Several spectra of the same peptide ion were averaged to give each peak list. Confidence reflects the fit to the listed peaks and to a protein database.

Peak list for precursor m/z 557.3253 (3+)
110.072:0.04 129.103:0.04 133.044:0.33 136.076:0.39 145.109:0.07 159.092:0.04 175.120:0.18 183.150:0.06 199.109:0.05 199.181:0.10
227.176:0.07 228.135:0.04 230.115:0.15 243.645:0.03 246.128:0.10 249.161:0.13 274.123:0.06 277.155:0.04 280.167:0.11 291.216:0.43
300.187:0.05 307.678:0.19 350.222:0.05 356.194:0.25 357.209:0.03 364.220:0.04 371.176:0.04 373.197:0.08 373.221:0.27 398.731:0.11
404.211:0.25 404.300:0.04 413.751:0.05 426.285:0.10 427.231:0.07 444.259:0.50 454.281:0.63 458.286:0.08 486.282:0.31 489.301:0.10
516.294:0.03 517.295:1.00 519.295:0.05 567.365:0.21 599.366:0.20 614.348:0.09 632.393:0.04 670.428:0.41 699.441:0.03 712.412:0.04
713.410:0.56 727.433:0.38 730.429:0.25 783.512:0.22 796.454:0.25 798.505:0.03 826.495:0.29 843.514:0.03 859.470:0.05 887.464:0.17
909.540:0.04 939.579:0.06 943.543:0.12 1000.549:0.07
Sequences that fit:
* [iTRAQ4plex]-VC[Carbamidomethyl]LPIC[Carbamidomethyl]LILAPTR, probability 0.99
Mods: an iTRAQ 4-plex tag on the N-terminus, carbamidomethylation on C2 and carbamidomethylation on C6 | Elemental formula: C72[13C]3H132N19[15N]O18S2 | Theoretical neutral mass: 1668.9541 Da | Intensity explained: 45%
Explained peaks:
y1	175.120
y3	373.221
y4	444.259
y6	670.428
y7	783.512
y8	943.543
b2	404.211
b3	517.295
b4	614.348
b5	727.433
b6	887.464
b7	1000.549
y3-NH3	356.194
y4-NH3	427.231
a3	489.301
a5	699.441
a6	859.470
internal C[Carbamidomethyl]LP	371.176
imm. C(cam)	133.044
whole tag	145.109

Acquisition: Sample from Plasmodium falciparum. How were the ions fragmented? By HCD.